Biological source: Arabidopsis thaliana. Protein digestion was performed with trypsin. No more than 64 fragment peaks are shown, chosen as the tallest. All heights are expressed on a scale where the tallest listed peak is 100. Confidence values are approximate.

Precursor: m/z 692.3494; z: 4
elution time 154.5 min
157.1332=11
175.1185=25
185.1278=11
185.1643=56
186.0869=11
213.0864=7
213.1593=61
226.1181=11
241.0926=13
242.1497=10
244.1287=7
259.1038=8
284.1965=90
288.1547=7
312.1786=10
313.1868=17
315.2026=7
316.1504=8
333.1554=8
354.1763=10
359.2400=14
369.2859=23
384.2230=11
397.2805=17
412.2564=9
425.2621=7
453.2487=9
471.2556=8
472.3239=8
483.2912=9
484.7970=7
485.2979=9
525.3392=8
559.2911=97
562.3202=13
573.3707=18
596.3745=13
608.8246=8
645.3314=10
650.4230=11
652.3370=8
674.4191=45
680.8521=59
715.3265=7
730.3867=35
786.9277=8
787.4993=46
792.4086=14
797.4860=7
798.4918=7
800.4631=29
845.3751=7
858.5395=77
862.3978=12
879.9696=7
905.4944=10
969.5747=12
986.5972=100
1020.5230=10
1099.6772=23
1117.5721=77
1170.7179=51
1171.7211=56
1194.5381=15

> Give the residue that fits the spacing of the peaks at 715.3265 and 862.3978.
The peaks are 147.0713 apart, matching phenylalanine (F) with residue mass 147.0684.

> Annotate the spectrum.
175.1185 [y1]; 312.1786 [y2]; 425.2621 [y3]; 562.3202 [y4]; 792.4086 [y6]; 905.4944 [y7]; 453.2487 [y7 2+]; 1020.5230 [y8]; 1117.5721 [y9]; 559.2911 [y9 2+]; 608.8246 [y10 2+]; 652.3370 [y11 2+]; 680.8521 [y12 2+]; 730.3867 [y13 2+]; 786.9277 [y14 2+]; 259.1038 [b3]; 471.2556 [b5]; 715.3265 [b7]; 862.3978 [b8]; 1194.5381 [b11]; 241.0926 [b3-H2O]; 354.1763 [b4-H2O]; 845.3751 [b8-NH3]; 226.1181 [internal VGS-H2O]; 244.1287 [internal VGS]; 333.1554 [internal FGQ]

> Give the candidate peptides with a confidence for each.
1) NGSLVEDFFGQLVGSVPDLTEHLHR	confident, 99%

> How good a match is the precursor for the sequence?
With a calculated m/z of 692.3516, the error comes to -3.2 ppm.

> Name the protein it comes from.
Syndetin (At2g27900, A0A178VVF6), residues 924 to 948; it is shared, with other genes numbering 1.

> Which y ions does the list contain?
y1, y2, y3, y4, y6, y7, y8, y9, y10, y11, y12, y13 and y14.